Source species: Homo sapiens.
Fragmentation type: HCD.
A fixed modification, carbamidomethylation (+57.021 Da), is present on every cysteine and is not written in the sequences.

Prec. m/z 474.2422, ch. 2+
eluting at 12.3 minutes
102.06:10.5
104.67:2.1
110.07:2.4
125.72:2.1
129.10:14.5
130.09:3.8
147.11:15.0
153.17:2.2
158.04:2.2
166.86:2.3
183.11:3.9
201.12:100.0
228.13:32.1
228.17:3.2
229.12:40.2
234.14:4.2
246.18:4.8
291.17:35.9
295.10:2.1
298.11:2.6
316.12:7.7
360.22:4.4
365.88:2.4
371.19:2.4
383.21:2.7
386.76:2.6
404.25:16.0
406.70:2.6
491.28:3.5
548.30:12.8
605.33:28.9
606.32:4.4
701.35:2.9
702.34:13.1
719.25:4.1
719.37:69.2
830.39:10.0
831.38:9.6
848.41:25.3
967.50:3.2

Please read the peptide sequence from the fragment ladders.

The precursor ion at m/z 474.2422 carries charge 2+, so its neutral mass is 946.470 Da.

y series from the C-terminal end, starting value H2O + H+ (19.018):
y1 147.11: +128.09 = K
y2 234.14: +87.03 = S
y3 291.17: +57.03 = G
y4 404.25: +113.08 = L/I
y5 491.28: +87.03 = S
y6 548.30: +57.02 = G
y7 605.33: +57.03 = G
y8 719.37: +114.04 = N
y9 848.41: +129.04 = E
What remains between the final y ion and the whole peptide (MH+)? 99.07 = V

Answer: the peptide is VENGGSLGSK, with calculated mass 946.472 Da. The steps do not tell L from I, so the letters chosen there are not shown by the ladders.

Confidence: almost certain, 99%
Ions assigned:
102.06 imm(E)
129.10 y1-H2O
130.09 y1-NH3
147.11 y1
201.12 a2
229.12 b2
234.14 y2
291.17 y3
316.12 NGGS internal
404.25 y4
491.28 y5
548.30 y6
605.33 y7
701.35 y8-H2O
702.34 y8-NH3
719.37 y8
830.39 y9-H2O
831.38 y9-NH3
848.41 y9